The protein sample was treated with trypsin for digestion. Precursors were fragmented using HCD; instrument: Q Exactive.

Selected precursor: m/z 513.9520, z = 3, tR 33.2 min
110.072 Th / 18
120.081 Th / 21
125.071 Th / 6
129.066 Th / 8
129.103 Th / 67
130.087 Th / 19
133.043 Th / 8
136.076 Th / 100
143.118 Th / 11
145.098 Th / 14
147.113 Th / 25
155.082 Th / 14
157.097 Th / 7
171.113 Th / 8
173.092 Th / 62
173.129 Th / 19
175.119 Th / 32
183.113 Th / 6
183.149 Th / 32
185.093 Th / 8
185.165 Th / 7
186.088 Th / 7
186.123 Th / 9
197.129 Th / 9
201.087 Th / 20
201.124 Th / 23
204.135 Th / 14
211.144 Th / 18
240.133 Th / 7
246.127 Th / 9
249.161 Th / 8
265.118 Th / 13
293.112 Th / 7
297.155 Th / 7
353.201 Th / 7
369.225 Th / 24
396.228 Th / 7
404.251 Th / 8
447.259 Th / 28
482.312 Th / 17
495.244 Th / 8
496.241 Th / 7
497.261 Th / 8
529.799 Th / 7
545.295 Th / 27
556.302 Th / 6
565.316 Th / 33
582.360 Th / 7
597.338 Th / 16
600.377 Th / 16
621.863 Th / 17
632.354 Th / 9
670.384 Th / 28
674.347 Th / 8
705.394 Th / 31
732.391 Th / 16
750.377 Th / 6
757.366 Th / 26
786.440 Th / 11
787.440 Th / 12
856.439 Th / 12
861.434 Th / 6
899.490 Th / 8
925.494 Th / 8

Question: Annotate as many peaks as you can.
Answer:
y1-H2O	129.10
a2	173.09
y12²⁺	565.32
y14²⁺	670.38
y14³⁺	447.26
y1	147.11
b2	201.09
y1-NH3	130.09
y13²⁺	621.86
y6	600.38
y2	204.14
y8	786.44
y2-H2O	186.12
y4	404.25
y6-H2O	582.36
y11²⁺	529.80

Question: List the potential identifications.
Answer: AEPLASGKGEPVSLGK (prob. 99%)